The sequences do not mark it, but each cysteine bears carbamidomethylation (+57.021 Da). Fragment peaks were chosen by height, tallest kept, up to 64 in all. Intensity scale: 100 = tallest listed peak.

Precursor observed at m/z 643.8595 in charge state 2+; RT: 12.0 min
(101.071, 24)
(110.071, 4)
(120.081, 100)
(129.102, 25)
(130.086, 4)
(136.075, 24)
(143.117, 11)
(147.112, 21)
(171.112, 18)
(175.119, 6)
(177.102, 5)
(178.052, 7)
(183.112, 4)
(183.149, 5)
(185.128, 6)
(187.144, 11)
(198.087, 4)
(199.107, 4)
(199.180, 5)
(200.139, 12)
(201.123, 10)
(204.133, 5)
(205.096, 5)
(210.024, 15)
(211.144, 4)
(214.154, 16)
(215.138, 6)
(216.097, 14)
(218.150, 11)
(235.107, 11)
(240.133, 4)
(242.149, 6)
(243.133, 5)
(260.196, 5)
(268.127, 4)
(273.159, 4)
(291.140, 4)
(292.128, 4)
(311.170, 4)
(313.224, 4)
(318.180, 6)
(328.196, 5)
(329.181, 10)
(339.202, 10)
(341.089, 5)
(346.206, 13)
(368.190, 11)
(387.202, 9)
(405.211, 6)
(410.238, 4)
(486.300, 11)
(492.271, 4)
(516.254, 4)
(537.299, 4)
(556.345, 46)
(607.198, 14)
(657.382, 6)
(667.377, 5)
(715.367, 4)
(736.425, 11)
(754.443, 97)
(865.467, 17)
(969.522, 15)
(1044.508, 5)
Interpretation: LGFSQPTPIQAK [very high]
Formula: C59H95N15O17
Theoretical neutral mass: 1285.7030 Da
Bonds covered: 8 of 11
From protein: Probable ATP-dependent RNA helicase ddx27 (ddx27, Q54TJ4)
Precursor neutral mass: 1285.704 Da
Stretches of unproven order: L1-G2, P6-T7, P8-I9
Peak identities: 147.112 (y1) | 218.150 (y2) | 346.206 (y3) | 556.345 (y5) | 754.443 (y7) | 171.112 (b2) | 318.180 (b3) | 405.211 (b4) | 129.102 (y1-H2O) | 130.086 (y1-NH3) | 200.139 (y2-H2O) | 201.123 (y2-NH3) | 328.196 (y3-H2O) | 329.181 (y3-NH3) | 736.425 (y7-H2O) | 865.467 (y8-NH3) | 387.202 (b4-H2O) | 143.117 (a2) | 177.102 (internal GF-CO) | 183.149 (internal PI-CO) | 198.087 (internal SQ-H2O) | 199.107 (internal PT) | 205.096 (internal GF) | 211.144 (internal PI) | 214.154 (internal IQ-CO) | 216.097 (internal SQ) | 235.107 (internal FS) | 242.149 (internal IQ) | 292.128 (internal GFS) | 339.202 (internal PIQ) | 410.238 (internal PIQA) | 537.299 (internal PTPIQ) | 101.071 (Q immonium) | 120.081 (F immonium)

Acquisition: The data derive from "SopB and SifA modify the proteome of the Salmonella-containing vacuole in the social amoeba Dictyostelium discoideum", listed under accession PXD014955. The study's record names Dictyostelium discoideum and Salmonella enterica subsp. enterica serovar Typhimurium str. 14028S. The proteins had been digested by trypsin. For these measurements the instrument was Q Exactive and fragmentation was done by HCD.